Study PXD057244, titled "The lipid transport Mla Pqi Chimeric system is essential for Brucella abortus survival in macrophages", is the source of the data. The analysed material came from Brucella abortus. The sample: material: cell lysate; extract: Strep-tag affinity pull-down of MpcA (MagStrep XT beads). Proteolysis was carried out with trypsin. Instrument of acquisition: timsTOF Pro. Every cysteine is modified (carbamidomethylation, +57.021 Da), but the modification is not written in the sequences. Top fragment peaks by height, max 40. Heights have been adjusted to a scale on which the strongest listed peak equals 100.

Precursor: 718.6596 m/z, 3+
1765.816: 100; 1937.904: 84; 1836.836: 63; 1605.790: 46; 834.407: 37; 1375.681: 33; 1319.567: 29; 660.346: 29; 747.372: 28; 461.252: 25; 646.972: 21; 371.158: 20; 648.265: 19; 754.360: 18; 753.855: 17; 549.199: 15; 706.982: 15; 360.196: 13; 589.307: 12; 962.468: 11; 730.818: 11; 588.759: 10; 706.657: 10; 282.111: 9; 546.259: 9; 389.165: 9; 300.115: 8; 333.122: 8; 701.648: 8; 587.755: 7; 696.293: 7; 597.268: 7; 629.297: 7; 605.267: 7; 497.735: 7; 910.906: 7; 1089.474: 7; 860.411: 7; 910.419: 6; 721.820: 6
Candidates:
- DTTACVMRQEQSSAQTGQR 0.99
PTMs: only the fixed ones; Chemical formula: C82H140N30O34S2; Calculated monoisotopic mass: 2152.9590 Da; Bond coverage: 14 of 18; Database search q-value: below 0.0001; Protein: Invasion protein B homolog BruAb1_0366 (BruAb1_0366, Q57F20); Position in protein: 49-67; Taxon: Brucella abortus
Annotated peaks: y3 = 360.196, y4 = 461.252, y5 = 589.307, y6 = 660.346, y7 = 747.372, y8 = 834.407, y9 = 962.468, y10++ = 546.259, y12 = 1375.681, y13++ = 753.855, y14 = 1605.790, y15 = 1765.816, y16 = 1836.836, y17 = 1937.904, b4 = 389.165, b5 = 549.199, b6 = 648.265, y16-NH3++ = 910.419, b3-H2O = 300.115, b4-H2O = 371.158, b10-H2O++ = 587.755, internal TAC = 333.122, y13++ isotope = 754.360